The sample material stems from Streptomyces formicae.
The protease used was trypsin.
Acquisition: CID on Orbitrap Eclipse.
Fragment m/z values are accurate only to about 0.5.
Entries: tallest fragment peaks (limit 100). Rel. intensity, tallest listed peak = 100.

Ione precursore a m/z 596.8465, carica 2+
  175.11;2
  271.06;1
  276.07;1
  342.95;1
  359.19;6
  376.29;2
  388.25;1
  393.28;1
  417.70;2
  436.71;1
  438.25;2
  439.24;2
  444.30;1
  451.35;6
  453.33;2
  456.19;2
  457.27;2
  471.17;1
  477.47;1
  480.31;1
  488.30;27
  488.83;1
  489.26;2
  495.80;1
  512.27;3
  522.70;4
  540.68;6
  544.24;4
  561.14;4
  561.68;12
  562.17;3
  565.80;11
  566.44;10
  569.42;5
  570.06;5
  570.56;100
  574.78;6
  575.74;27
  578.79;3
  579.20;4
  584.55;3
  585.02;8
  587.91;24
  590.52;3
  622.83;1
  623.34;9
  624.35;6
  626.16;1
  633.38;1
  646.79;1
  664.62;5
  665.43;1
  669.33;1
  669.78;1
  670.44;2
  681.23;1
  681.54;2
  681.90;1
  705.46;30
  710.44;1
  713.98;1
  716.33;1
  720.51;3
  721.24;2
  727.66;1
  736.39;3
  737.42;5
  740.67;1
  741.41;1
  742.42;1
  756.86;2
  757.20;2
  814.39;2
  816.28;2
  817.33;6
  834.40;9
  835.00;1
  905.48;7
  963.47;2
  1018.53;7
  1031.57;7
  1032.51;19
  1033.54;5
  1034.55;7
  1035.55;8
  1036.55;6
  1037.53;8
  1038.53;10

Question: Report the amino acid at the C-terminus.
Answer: Arginine, i.e. R.

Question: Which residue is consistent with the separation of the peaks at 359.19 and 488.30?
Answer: They sit 129.11 apart, and that matches glutamate (E) (residue mass 129.04).

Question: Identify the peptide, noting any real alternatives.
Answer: (+304.21)-ATLDEALR [confident, 99%]

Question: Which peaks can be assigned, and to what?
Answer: b4 705.46, y4 488.30, prec-H2O²⁺ 587.91, b5 834.40, b7 1018.53, b6 905.48, y7 817.33, y3 359.19, b1 376.29

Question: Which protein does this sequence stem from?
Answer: UTP--glucose-1-phosphate uridylyltransferase (KY5_0696c, A0A291Q2M0), residues 270 to 277.